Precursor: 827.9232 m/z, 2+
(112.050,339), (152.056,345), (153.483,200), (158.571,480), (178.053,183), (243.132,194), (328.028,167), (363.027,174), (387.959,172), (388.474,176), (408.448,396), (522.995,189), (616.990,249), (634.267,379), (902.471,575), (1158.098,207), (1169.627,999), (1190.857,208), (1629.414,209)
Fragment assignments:
902.471  y8
1169.627  y11 +PAV
243.132  b2 +LE
Peptide call: LEDQPAVQQAATEVR
Confidence in the match: 0.60
Could also be: none in contention

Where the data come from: Source species: Escherichia coli. Sample conditions: strain: chi1488 (minicell-producing); material: minicells (cell poles); extract: anti-GFP pull-down of MS2-GFP-bound RNA, on-bead tryptic digest. The proteins were cleaved with trypsin. Instrument of acquisition: Q Exactive Plus. Charge deconvolution was applied to those fragments whose charge was readable.